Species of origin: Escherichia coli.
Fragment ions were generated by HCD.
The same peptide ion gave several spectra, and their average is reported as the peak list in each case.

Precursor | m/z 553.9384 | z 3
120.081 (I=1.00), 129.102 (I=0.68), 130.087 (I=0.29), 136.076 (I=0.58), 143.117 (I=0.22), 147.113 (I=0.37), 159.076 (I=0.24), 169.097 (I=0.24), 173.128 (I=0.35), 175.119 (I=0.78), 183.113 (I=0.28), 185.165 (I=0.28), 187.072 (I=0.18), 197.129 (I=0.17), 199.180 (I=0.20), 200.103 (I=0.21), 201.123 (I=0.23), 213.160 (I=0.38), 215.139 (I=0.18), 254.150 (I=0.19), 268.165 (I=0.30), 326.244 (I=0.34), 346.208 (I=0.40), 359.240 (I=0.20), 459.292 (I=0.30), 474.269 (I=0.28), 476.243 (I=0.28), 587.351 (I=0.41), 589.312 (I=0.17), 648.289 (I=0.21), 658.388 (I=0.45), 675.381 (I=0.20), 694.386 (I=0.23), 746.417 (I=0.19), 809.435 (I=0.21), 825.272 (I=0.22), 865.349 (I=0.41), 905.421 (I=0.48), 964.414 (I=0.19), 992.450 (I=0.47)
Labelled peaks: 175.119 y(1) | 476.243 y(4) | 648.289 y(6) | 865.349 y(8) | 964.414 y(9) | 215.139 a(2)
Assignment: ELGI[Oxidation]PAVVGC[Carbamidomethyl]GDATER 0.90
Modified residues: oxidation on I4 and carbamidomethylation on C10; Calculated monoisotopic mass: 1658.7934 Da; Share of listed intensity explained: 16%; Bond coverage: 5 of 15; Protein's organism: Escherichia coli; Order not fixed by the main ion series: E1-V7, G9-C10, G11-D12, A13-E15